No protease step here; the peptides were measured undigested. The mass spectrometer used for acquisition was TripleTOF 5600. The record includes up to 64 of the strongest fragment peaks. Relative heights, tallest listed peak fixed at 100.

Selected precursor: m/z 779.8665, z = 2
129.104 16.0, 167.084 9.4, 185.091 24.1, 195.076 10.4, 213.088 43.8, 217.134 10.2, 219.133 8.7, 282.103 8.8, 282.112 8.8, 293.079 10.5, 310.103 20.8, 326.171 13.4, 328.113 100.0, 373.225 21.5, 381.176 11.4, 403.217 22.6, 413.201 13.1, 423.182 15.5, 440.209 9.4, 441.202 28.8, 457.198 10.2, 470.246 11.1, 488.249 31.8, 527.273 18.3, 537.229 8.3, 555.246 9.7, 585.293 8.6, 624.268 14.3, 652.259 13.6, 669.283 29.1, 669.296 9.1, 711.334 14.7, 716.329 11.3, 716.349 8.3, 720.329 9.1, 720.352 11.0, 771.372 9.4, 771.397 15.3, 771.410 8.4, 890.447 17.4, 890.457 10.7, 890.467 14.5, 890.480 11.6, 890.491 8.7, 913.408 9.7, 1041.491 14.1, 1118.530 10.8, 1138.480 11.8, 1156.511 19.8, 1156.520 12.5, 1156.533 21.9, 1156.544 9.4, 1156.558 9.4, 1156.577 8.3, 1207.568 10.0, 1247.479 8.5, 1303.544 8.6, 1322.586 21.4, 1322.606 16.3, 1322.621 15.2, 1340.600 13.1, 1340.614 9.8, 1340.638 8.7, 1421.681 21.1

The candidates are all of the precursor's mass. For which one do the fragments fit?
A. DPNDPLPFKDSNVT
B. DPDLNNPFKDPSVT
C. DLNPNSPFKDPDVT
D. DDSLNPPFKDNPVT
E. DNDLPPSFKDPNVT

Which one? B, DPDLNNPFKDPSVT. Matched b and y fragment ions: 4 for A, 14 for B, 4 for C, 3 for D and 4 for E.

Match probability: 99%
Fragment annotation: {"b3": 328.11, "b2": 213.09, "PFKD internal": 488.25, "b6": 669.28, "b4": 441.20, "a2": 185.09, "y4": 403.22, "b10": 1156.53, "PFK internal": 373.23, "b13-18": 1421.68, "b3-18": 310.10, "b12-18": 1322.61, "b4-18": 423.18, "b13-18^2": 711.33, "b9": 1041.49, "b6-17": 652.26, "PDL internal": 326.17, "a4": 413.20, "b13^2": 720.35, "y10": 1118.53, "y8": 890.46, "b2-18": 195.08, "b12": 1340.61, "b8": 913.41, "b5": 555.25, "parent-17^2": 771.37, "y2": 219.13, "b5-18": 537.23}